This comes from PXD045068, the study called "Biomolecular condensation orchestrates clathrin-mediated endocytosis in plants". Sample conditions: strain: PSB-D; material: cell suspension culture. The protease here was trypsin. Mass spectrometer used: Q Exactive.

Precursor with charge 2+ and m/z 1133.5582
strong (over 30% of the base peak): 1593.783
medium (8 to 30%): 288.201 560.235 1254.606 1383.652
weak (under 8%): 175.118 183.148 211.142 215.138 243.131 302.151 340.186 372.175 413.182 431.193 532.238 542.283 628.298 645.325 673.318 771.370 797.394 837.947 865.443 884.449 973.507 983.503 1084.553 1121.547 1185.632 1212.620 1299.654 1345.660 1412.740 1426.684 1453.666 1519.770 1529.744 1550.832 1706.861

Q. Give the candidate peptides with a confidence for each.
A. IEEMGLPIEPYEWYLDLR
Assignment confidence: confident
Runners-up: none

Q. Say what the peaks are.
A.
| m/z | ion |
|---|---|
| 1593.783 | y12 |
| 1254.606 | y9 |
| 1383.652 | y10 |
| 288.201 | y2 |
| 560.235 | b5 |
| 243.131 | b2 |
| 797.394 | y12++ |
| 372.175 | b3 |
| 865.443 | y6 |
| 340.186 | PIE internal |
| 645.325 | a6 |
| 302.151 | MGL internal |
| 1706.861 | y13 |
| 183.148 | LP-CO internal |
| 673.318 | b6 |
| 215.138 | a2 |
| 532.238 | a5 |
| 211.142 | LP internal |
| 175.118 | y1 |
| 431.193 | EMGL internal |

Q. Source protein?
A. Asparagine--tRNA ligase, cytoplasmic 1 (SYNC1, Q9SW96), residues 513 to 530; it is shared, with other genes numbering 3.

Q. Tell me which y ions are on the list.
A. y1, y2, y6, y9, y10, y12 and y13.

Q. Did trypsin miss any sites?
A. It has none.

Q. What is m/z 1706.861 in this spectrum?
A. m/z 1706.861 = y13; the last 13 residues (LPIEPYEWYLDLR), charge 1+.